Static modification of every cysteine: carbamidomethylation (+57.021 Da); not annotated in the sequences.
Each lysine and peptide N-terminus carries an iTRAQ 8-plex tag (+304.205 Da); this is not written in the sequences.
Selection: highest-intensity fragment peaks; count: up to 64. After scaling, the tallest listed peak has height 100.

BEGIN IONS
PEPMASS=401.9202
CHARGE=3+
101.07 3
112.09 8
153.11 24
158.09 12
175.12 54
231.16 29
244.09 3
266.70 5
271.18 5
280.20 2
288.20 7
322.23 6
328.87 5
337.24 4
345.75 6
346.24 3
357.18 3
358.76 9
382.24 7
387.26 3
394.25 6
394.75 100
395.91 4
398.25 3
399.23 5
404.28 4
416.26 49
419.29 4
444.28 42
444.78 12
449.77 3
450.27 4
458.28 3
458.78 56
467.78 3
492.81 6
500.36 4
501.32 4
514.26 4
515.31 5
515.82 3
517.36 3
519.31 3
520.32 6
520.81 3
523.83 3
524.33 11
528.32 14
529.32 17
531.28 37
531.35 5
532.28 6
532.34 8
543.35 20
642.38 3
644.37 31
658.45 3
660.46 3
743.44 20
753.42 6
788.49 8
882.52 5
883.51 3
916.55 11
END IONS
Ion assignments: {"175.12": "y1 +R", "288.20": "y2 +I", "416.26": "y3 +Q", "531.28": "y4 +D", "644.37": "y5 +L", "743.44": "y6 +V", "231.16": "b1²⁺ +R", "337.24": "b3²⁺ +VL", "788.49": "b4 +D", "394.75": "b4²⁺", "916.55": "b5 +Q", "458.78": "b5²⁺", "158.09": "y1-NH3", "271.18": "y2-NH3", "398.25": "y3-H2O", "399.23": "y3-NH3", "514.26": "y4-NH3", "543.35": "b2-NH3", "449.77": "b5-H2O²⁺", "395.91": "prec-H2O³⁺", "244.09": "internal-DQ", "357.18": "internal-LDQ", "101.07": "immonium Q", "112.09": "immonium R-NH3", "450.27": "b5-H2O²⁺ M+1"}
Candidates:
1. RVLDQIR - 99%
Formula: C45[13C]7H94N17[15N]O14
Error: -1.2 ppm
Intensity explained: 64%
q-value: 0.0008
Protein's organism: Phaeodactylum tricornutum
Observed mass: 1202.739 Da
Residues whose order the peaks leave open: none

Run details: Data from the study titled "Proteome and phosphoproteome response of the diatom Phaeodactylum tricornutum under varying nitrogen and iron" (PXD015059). Organism(s): Phaeodactylum tricornutum. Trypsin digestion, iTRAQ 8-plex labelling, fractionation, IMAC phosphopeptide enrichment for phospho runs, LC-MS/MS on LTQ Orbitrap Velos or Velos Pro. Conditions of this sample: material: cells. Proteolysis: trypsin. The instrument used was LTQ Orbitrap Velos.